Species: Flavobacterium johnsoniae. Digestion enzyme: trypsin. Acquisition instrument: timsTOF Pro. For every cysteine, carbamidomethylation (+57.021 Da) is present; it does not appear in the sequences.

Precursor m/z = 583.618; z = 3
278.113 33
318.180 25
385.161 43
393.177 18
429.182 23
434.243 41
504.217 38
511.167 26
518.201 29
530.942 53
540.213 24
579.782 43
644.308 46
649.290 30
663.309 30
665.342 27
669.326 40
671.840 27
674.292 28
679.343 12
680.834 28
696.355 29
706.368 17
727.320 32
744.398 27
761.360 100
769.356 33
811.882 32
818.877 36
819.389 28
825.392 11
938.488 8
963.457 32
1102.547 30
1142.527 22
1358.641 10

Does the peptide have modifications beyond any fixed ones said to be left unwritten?
No, there is none to report.

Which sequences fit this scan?
INYAEGYLEKYEEK, 0.99

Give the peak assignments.
696.355 [y5] | 825.392 [y6] | 938.488 [y7] | 579.782 [y9²⁺] | 644.308 [y10²⁺] | 1358.641 [y11] | 761.360 [y12²⁺] | 679.343 [y5-NH3]

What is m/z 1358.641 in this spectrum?
The peak at m/z 1358.641 is y11: the last 11 residues (AEGYLEKYEEK), charge 1+.